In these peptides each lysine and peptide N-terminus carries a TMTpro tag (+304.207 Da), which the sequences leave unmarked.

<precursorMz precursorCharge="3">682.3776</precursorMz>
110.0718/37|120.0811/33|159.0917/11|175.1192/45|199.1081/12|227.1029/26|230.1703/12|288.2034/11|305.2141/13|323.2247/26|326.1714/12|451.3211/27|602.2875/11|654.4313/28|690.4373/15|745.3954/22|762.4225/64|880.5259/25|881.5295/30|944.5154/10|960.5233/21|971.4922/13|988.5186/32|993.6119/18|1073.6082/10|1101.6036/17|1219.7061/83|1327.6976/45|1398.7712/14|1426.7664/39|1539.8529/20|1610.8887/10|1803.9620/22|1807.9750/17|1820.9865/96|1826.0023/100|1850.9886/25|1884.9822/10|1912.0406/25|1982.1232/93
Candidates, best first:
1) WRDPELPEVLAM[+15.9949]LR (almost certain)
Formula: C86[13C]7H150N22[15N]2O25S
Precursor mass error: +0.5 ppm
Cleavages seen: 9 of 13
Marked peaks: 175.1192 is y1, 288.2034 is y2, 762.4225 is b3, 988.5186 is b5, 1101.6036 is b6, 1327.6976 is b8, 1426.7664 is b9, 1539.8529 is b10, 1610.8887 is b11, 654.4313 is y6-CH4SO, 880.5259 is y8-CH4SO, 993.6119 is y9-CH4SO, 1219.7061 is y11-CH4SO, 745.3954 is b3-NH3, 971.4922 is b5-NH3, 960.5233 is a5, 1073.6082 is a6, 1398.7712 is a9, 326.1714 is internal-PEV, 159.0917 is imm. W, 305.2141 is whole tag

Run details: The sample comes from Homo sapiens. Peptides were generated by digestion with trypsin. Instrument: Q Exactive HF-X. The software merged each recognised isotope cluster into one peak at charge 1.